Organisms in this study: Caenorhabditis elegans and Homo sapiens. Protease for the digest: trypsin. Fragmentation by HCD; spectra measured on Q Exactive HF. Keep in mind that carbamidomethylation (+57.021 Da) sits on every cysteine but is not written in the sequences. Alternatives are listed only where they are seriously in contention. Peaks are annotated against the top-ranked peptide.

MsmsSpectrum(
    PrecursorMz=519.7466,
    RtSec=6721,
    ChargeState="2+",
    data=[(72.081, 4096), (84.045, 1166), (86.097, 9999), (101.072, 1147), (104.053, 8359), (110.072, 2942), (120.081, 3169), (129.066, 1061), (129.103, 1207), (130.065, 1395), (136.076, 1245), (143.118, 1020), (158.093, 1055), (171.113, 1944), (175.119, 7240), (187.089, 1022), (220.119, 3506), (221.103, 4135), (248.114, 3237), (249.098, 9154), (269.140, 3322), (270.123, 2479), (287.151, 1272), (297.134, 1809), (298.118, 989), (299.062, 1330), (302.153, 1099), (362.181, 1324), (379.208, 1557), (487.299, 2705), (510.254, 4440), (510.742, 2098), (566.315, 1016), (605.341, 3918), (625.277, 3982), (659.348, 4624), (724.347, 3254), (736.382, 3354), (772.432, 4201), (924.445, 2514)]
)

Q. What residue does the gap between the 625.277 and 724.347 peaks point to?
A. The step is 99.070; valine (V) has residue mass 99.068 and matches it.

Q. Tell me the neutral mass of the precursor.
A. The neutral mass is 1037.479 Da, from (m/z − 1.00728) × 2.

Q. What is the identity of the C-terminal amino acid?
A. Arginine, symbol R.

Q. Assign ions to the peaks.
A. 175.119 y1 +R, 379.208 y3 +FG, 510.254 y4 +M, 625.277 y5 +D, 724.347 y6 +V, 158.093 y1-NH3, 362.181 y3-NH3, 297.134 b2-H2O, 298.118 b2-NH3, 101.072 a1, 287.151 a2, 510.742 parent-H2O^2, 72.081 immonium V, 84.045 immonium Q-NH3, 104.053 immonium M, 120.081 immonium F

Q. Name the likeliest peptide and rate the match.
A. QWVDMFGR
Confidence: near certain, 99%
Probably mixed in: LGMMSPFVR [z=2] - 171.113 b2, 302.153 b3, 605.341 y5, 736.382 y6, 924.445 y8